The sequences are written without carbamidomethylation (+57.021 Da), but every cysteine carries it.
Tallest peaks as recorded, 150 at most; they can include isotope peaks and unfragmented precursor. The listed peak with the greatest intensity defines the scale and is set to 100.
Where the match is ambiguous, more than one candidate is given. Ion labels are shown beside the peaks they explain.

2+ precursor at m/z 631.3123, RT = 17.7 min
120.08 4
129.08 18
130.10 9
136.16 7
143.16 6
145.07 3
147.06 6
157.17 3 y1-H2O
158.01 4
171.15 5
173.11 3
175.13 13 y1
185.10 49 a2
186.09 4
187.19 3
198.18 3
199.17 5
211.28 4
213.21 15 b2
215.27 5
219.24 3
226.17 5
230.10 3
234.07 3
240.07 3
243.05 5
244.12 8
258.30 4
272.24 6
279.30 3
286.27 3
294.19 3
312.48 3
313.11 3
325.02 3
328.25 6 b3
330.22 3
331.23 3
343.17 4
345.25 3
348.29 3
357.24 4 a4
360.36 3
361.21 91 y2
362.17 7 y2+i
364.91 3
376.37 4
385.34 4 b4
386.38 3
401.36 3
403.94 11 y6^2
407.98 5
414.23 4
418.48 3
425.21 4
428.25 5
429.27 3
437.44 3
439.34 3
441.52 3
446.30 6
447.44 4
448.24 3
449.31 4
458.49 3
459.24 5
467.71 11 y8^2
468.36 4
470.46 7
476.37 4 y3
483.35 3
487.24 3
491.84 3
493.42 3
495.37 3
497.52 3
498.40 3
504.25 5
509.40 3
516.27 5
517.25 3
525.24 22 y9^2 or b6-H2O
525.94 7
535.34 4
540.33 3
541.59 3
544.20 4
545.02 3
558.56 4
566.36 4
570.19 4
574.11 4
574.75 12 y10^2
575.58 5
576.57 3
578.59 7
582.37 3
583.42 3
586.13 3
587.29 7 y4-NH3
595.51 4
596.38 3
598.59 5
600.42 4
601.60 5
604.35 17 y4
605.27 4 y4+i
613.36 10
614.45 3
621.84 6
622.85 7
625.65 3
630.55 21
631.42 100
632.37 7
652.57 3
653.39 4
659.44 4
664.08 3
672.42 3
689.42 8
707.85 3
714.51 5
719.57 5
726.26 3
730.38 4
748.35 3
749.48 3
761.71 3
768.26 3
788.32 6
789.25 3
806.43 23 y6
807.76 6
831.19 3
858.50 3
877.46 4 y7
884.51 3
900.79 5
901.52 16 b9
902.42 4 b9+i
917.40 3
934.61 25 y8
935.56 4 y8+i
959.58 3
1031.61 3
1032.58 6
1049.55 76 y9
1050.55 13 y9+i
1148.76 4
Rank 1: IVDGASDKDWR
ID confidence: secure
Lower-ranked matches: none close
PTMs: none; Mass error: +0.1 ppm; Bonds covered: 9 of 10; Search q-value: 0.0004; Source protein: Glyceraldehyde-3-phosphate dehydrogenase (gapA, P57384); Neutral mass: 1260.610 Da; Order not fixed by the main ion series: S6-D7

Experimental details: The sample derives from Buchnera aphidicola str. APS (Acyrthosiphon pisum). The sample: strain: APS (symbiont of Acyrthosiphon pisum); material: Buchnera cells isolated from pea aphids; host: Acyrthosiphon pisum line LSR1, 4th instar. Protein cleavage by trypsin. The spectra were recorded on Orbitrap Fusion. MS2 resolution: low (0.5 m/z tolerance).